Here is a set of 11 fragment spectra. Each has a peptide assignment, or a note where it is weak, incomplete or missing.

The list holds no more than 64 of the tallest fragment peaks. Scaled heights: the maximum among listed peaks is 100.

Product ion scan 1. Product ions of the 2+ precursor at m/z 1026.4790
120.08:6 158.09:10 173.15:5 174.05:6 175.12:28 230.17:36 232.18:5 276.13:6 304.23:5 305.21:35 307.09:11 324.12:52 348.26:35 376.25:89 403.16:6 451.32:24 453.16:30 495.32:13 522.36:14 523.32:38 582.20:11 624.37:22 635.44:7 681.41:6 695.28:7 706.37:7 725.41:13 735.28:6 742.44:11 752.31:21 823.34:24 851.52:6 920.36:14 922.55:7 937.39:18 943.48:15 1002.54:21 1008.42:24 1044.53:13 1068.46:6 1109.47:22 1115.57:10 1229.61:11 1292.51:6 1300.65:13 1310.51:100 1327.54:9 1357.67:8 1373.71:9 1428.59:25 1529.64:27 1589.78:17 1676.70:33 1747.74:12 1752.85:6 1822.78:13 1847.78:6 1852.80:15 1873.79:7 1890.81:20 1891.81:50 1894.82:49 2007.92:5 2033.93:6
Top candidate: [+304.2071]-AFTTW[+31.9898]TANAGIEEC[+45.9877]R (40%)
Ions assigned:
y1+ +R: 175.12
y2+ +C[+45.9877]: 324.12
y3+ +E: 453.16
y4+ +E: 582.20
y5+ +I: 695.28
y6+ +G: 752.31
y7+ +A: 823.34
y8+ +N: 937.39
y9+ +A: 1008.42
y10+ +T: 1109.47
y11+ +W[+31.9898]: 1327.54
y12+ +T: 1428.59
y13+ +T: 1529.64
y14+ +F: 1676.70
b1+ +[+304.2071]-A: 376.25
b2+ +F: 523.32
b3+ +T: 624.37
b4+ +T: 725.41
b5+ +W[+31.9898]: 943.48
b6+ +T: 1044.53
b7+ +A: 1115.57
b8+ +N: 1229.61
b9+ +A: 1300.65
b10+ +G: 1357.67
y1-NH3+: 158.09
y2-NH3+: 307.09
y6-NH3+: 735.28
y8-NH3+: 920.36
y11-NH3+: 1310.51
a1+: 348.26
a2+: 495.32
Imm-F: 120.08
whole tag: 305.21

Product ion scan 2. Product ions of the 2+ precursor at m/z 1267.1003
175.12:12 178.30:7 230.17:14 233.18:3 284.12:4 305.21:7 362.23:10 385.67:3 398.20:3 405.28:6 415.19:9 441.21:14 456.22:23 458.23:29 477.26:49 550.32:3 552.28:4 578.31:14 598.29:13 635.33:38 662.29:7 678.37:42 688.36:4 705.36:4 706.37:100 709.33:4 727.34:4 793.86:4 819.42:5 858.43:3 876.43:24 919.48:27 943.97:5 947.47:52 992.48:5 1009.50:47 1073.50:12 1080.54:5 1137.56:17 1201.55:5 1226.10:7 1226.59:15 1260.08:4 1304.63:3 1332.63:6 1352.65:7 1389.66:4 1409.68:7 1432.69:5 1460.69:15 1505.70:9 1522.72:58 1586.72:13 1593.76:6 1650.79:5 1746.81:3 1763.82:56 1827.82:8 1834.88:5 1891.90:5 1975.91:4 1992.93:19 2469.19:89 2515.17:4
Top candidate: (tmtpro)-GDTGAP(ox)GAP(ox)GSQGAP(ox)GLQGM(ox)PGER (75%)
Ions assigned:
y1+ +R: 175.12
y4+ +PGE: 458.23
y6+ +GM(ox): 662.29
y10+: 1073.50
y12+ +GA: 1201.55
y16+: 1586.72
y16++: 793.86
y19+ +P(ox)GA: 1827.82
b1+ +(tmtpro)-G: 362.23
b2+ +D: 477.26
b3+ +T: 578.31
b4+ +G: 635.33
b5+ +A: 706.37
b6+ +P(ox): 819.42
b7+ +G: 876.43
b8+ +A: 947.47
b12+: 1332.63
b13+ +G: 1389.66
b14+ +A: 1460.69
y4-NH3+: 441.21
y6-CH4SO+: 598.29
y10-CH4SO+: 1009.50
y11-CH4SO+: 1080.54
y12-CH4SO+: 1137.56
y14-CH4SO+: 1352.65
y15-CH4SO+: 1409.68
y16-CH4SO+: 1522.72
y17-CH4SO+: 1593.76
y18-CH4SO+: 1650.79
y19-CH4SO+: 1763.82
y21-CH4SO+: 1891.90
y22-CH4SO+: 1992.93
b5-H2O+: 688.36
b7-H2O+: 858.43
a3+: 550.32
a5+: 678.37
a8+: 919.48
a12+: 1304.63
a14+: 1432.69
internal-PGE: 284.12
whole tag: 305.21

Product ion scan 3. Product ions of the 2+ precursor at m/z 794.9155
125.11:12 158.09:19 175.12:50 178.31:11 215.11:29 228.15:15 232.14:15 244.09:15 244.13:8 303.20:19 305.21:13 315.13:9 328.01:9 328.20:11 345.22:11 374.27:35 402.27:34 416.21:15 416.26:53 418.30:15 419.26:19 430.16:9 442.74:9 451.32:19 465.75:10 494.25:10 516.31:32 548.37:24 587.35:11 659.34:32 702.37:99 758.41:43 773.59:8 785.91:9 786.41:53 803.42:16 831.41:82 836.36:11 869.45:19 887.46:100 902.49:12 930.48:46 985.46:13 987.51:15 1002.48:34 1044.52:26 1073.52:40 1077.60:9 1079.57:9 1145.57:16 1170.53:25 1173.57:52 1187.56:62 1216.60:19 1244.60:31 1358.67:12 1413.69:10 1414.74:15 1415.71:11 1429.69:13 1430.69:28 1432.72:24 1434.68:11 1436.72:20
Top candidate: (tmtpro)-VNS(-h2o)DEVGGEALGR (80%)
Ions assigned:
y1+ +R: 175.12
y2+ +G: 232.14
y3+ +L: 345.22
y4+ +A: 416.26
y7+ +GGE: 659.34
y8+ +V: 758.41
y9+ +E: 887.46
y10+ +D: 1002.48
b3+ +(tmtpro)-VNS(-h2o): 587.35
b4+ +D: 702.37
b5+ +E: 831.41
b6+ +V: 930.48
b7+ +G: 987.51
b8+ +G: 1044.52
b9+ +E: 1173.57
b10+ +A: 1244.60
y1-NH3+: 158.09
y2-NH3+: 215.11
y3-NH3+: 328.20
y9-H2O+: 869.45
y10-NH3+: 985.46
a5+: 803.42
a6+: 902.49
a9+: 1145.57
a10+: 1216.60
prec-H2O++: 785.91
prec-NH3++: 786.41
internal-GGE: 244.09
internal-GGEA: 315.13
whole tag: 305.21

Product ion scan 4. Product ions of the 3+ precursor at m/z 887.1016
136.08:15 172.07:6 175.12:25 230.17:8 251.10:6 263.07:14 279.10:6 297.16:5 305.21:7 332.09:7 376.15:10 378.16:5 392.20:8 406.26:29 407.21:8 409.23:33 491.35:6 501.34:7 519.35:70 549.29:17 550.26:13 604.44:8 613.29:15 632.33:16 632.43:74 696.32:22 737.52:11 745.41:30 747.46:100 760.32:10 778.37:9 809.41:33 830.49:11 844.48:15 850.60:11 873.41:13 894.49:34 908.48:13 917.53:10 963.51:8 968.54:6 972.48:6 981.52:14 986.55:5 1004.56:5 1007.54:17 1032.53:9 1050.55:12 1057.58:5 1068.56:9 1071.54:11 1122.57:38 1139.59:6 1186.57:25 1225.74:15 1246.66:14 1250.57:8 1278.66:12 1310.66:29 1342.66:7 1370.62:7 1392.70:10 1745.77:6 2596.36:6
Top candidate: (tmtpro)-TIIDM(ox)SSANGVDYVIMGM(diox)PHR (55%); or (tmtpro)-TIIDM(ox)SSANGVDYVIM(diox)GMPHR (35%)
Protein's organism: Mus musculus
Ions assigned (best match):
y1+ +R: 175.12
y3+ +PH: 409.23
y6+ +MGM(diox): 760.32
y7+ +I: 873.41
y8+ +V: 972.48
y10+ +DY: 1250.57
b1+ +(tmtpro)-T: 406.26
b2+ +I: 519.35
b3+ +I: 632.43
b4+ +D: 747.46
b5+ +M(ox): 894.49
b6+ +S: 981.52
b7+ +S: 1068.56
b8+ +A: 1139.59
b10+ +NG: 1310.66
y3-NH3+: 392.20
b2-H2O+: 501.34
b5-CH4SO+: 830.49
b6-CH4SO+: 917.53
b6-H2O+: 963.51
b7-CH4SO+: 1004.56
b7-H2O+: 1050.55
b10-CH4SO+: 1246.66
b11-NH3+: 1392.70
a2+: 491.35
a3+: 604.44
internal-NG: 172.07
internal-DY-CO: 251.10
internal-DM(ox): 263.07
internal-DY: 279.10
internal-IDM(ox): 376.15
internal-VDY: 378.16
Imm-Y: 136.08
whole tag: 305.21

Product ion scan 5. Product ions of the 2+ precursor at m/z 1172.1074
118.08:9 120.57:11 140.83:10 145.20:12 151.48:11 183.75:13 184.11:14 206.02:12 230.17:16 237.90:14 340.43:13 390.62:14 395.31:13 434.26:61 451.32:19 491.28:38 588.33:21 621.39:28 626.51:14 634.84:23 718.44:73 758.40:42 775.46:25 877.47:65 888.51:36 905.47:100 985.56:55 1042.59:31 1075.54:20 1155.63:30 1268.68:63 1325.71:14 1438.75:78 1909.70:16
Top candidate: (tmtpro)-EGPP(ox)GFP(ox)GP(ox)P(ox)GPP(ox)GPP(ox)GK(tmtpro) (75%)
Ions assigned:
y1+ +K(tmtpro): 451.32
y3+ +P(ox)G: 621.39
y4+ +P: 718.44
y5+ +G: 775.46
y6+ +P(ox): 888.51
y7+ +P: 985.56
y8+ +G: 1042.59
y9+ +P(ox): 1155.63
y10+ +P(ox): 1268.68
y10++: 634.84
y11+ +G: 1325.71
y12+ +P(ox): 1438.75
b1+ +(tmtpro)-E: 434.26
b2+ +G: 491.28
b3+ +P: 588.33
b5+ +P(ox)G: 758.40
b6+ +F: 905.47
b8+ +P(ox)G: 1075.54
a6+: 877.47

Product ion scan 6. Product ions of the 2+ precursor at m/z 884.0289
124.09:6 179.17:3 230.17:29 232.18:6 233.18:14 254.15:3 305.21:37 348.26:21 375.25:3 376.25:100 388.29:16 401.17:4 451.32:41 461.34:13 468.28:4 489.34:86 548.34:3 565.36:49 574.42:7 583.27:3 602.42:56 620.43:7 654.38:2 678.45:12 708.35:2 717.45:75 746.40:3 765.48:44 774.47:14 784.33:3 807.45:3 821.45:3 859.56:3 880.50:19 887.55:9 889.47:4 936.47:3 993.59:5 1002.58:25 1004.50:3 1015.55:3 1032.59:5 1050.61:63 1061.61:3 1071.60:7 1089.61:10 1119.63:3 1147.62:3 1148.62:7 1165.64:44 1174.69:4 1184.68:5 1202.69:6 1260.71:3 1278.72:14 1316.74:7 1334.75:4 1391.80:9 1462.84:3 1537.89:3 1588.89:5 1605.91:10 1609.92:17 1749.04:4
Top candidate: (tmtpro)-AILN(deam)GIDSINK(tmtpro) (99%)
Modifications: a TMTpro tag on the N-terminus, deamidation on N4 and a TMTpro tag on K11
Mass error: -0.1 ppm
Intensity explained: 83%
Bonds covered: 10 of 10
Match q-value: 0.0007
Protein's organism: Mus musculus
Ions assigned:
y1+ +K(tmtpro): 451.32
y2+ +N: 565.36
y3+ +I: 678.45
y4+ +S: 765.48
y5+ +D: 880.50
y6+ +I: 993.59
y7+ +G: 1050.61
y8+ +N(deam): 1165.64
y9+ +L: 1278.72
y10+ +I: 1391.80
b1+ +(tmtpro)-A: 376.25
b2+ +I: 489.34
b3+ +L: 602.42
b4+ +N(deam): 717.45
b5+ +G: 774.47
b6+ +I: 887.55
b7+ +D: 1002.58
b8+ +S: 1089.61
b9+ +I: 1202.69
b10+ +N: 1316.74
y2-NH3+: 548.34
y7-H2O+: 1032.59
y8-H2O+: 1147.62
y8-NH3+: 1148.62
y9-H2O+: 1260.71
b8-H2O+: 1071.60
b9-H2O+: 1184.68
a1+: 348.26
a2+: 461.34
a3+: 574.42
a6+: 859.56
a8+: 1061.61
a9+: 1174.69
internal-N(deam)GID: 401.17
whole tag: 305.21

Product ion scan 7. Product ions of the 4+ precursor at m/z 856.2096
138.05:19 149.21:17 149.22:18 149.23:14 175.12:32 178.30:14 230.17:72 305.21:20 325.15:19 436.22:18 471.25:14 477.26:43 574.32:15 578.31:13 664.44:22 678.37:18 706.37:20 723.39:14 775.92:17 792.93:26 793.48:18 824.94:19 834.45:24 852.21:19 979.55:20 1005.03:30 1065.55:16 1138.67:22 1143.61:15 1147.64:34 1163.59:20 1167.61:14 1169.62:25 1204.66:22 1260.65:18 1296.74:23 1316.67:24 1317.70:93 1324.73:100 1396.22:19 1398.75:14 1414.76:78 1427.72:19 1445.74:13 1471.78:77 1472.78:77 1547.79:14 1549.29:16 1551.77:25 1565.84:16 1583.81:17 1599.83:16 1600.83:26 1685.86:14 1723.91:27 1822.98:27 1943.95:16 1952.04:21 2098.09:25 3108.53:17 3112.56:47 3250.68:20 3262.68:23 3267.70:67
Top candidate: (tmtpro)-GDTGAK(tmtpro)GEP(ox)GATGVQGPP(ox)GPAGEEGK(tmtpro)R (70%)
Ions assigned:
y1+ +R: 175.12
y3+ +GK(tmtpro): 664.44
y4+ +E: 793.48
y6+ +GE: 979.55
y8+ +PA: 1147.64
y8++: 574.32
y9+ +G: 1204.66
y10+ +P(ox): 1317.70
y11+ +P: 1414.76
y12+ +G: 1471.78
y13+ +Q: 1599.83
y19+: 2098.09
b2+ +(tmtpro)-GD: 477.26
b3+ +T: 578.31
b5+ +GA: 706.37
b6+ +K(tmtpro): 1138.67
b8+ +GE: 1324.73
b11+ +P(ox)GA: 1565.84
b13+ +TG: 1723.91
b14+ +V: 1822.98
b12-H2O++: 824.94
a5+: 678.37
a8+: 1296.74
internal-GPP(ox)G: 325.15
internal-PP(ox)GPA: 436.22
whole tag: 305.21
y12+ iso1: 1472.78
y13+ iso1: 1600.83

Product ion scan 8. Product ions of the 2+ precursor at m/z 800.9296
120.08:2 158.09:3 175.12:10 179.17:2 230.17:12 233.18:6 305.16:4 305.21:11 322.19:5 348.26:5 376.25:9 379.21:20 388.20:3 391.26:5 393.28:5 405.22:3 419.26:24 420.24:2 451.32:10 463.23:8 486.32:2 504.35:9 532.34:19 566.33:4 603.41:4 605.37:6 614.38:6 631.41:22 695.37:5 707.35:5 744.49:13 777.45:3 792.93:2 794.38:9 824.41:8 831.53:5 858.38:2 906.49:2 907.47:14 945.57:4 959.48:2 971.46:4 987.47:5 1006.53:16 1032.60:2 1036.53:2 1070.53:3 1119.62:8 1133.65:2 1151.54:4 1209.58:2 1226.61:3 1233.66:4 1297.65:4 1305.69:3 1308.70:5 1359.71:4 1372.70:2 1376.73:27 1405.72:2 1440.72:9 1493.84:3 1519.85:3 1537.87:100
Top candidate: (tmtpro)-AW(kyn)EEYYK(tmtpro) (40%)
Ions assigned:
y1+ +K(tmtpro): 451.32
y2+ +Y: 614.38
y3+ +Y: 777.45
y4+ +E: 906.49
b1+ +(tmtpro)-A: 376.25
b2+ +W(kyn): 566.33
b3+ +E: 695.37
b4+ +E: 824.41
b5+ +Y: 987.47
a1+: 348.26
a5+: 959.48
whole tag: 305.21

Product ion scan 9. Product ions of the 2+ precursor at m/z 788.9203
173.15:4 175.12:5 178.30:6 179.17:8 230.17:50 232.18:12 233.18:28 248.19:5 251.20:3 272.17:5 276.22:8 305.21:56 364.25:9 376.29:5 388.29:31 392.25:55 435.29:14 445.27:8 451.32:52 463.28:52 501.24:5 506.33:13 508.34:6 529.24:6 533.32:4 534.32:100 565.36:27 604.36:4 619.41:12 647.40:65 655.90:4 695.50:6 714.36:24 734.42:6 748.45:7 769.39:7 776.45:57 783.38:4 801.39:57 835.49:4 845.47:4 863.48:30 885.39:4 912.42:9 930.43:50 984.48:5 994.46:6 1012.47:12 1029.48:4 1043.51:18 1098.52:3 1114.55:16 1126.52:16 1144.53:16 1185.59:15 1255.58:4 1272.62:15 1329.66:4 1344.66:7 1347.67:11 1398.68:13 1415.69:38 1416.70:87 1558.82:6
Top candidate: [+304.2071]-SAAIESC[+45.9877]NK[+304.2071] (90%)
Protein's organism: Mus musculus
Ions assigned:
y1+ +K[+304.2071]: 451.32
y2+ +N: 565.36
y3+ +C[+45.9877]: 714.36
y4+ +S: 801.39
y5+ +E: 930.43
y6+ +I: 1043.51
y7+ +A: 1114.55
y8+ +A: 1185.59
b1+ +[+304.2071]-S: 392.25
b2+ +A: 463.28
b3+ +A: 534.32
b4+ +I: 647.40
b5+ +E: 776.45
b6+ +S: 863.48
b7+ +C[+45.9877]: 1012.47
b8+ +N: 1126.52
y4-H2O+: 783.38
y5-H2O+: 912.42
b2-H2O+: 445.27
b6-H2O+: 845.47
b7-H2O+: 994.46
a1+: 364.25
a2+: 435.29
a3+: 506.33
a4+: 619.41
a5+: 748.45
a6+: 835.49
a7+: 984.48
a8+: 1098.52
whole tag: 305.21

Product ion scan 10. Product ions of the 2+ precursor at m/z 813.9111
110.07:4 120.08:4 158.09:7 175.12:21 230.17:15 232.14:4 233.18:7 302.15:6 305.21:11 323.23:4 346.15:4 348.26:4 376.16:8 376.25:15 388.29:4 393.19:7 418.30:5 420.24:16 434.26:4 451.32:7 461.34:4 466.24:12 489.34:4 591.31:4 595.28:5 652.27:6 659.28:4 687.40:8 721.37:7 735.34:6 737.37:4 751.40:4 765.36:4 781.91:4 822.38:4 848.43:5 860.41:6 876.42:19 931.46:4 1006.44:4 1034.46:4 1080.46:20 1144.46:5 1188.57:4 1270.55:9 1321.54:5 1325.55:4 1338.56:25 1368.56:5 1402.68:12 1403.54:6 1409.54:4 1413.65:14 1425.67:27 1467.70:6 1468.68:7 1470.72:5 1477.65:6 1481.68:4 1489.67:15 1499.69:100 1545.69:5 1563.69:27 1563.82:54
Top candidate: (tmtpro)-ALM(ox)DSLGPEW(diox)R (40%)
Ions assigned:
y1+ +R: 175.12
y2+ +W(diox): 393.19
y7+: 876.42
b1+ +(tmtpro)-A: 376.25
b2+ +L: 489.34
b4+ +M(ox)D: 751.40
y1-NH3+: 158.09
y2-NH3+: 376.16
y5-NH3+: 659.28
b4-CH4SO+: 687.40
a1+: 348.26
a2+: 461.34
prec-CH4SO++: 781.91
whole tag: 305.21

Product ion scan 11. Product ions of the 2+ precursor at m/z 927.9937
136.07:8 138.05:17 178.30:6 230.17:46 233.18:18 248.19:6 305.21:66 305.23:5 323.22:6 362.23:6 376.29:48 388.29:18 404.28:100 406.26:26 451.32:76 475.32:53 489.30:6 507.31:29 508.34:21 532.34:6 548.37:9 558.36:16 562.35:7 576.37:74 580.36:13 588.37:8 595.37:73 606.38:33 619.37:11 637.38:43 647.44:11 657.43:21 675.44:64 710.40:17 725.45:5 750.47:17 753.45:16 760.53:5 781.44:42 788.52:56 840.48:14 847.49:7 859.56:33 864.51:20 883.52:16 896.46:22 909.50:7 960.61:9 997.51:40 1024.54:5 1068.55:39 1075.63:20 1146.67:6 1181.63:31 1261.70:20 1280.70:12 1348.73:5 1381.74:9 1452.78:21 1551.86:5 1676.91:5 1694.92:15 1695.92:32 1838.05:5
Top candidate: [+304.2071]-TTVFSC[+45.9877]NLGEK[+304.2071] at M+2 (90%)
Protein's organism: Mus musculus
Ions assigned:
y1+ +K[+304.2071]: 451.32
y2+ +E: 580.36
y3+ +G: 637.38
y4+ +L: 750.47
y5+ +N: 864.51
b1+ +[+304.2071]-T: 406.26
b2+ +T: 507.31
b3+ +V: 606.38
b4+ +F: 753.45
b5+ +S: 840.48
y2-H2O+: 562.35
y3-H2O+: 619.37
y5-NH3+: 847.49
b2-H2O+: 489.30
b3-H2O+: 588.37
a4+: 725.45
whole tag: 305.21

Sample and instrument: This one is from Mus musculus. Tissue pulverised in liquid nitrogen; whole-tissue lysate in Laemmli buffer or low-soluble fraction after SDS/water washes; S-Trap trypsin digestion, TMT16plex labelling, high-pH RP fractionation; nano-LC C18 on Orbitrap Fusion Lumos, positive DDA. Digestion enzyme: trypsin. Instrument for these spectra: Orbitrap Fusion Lumos.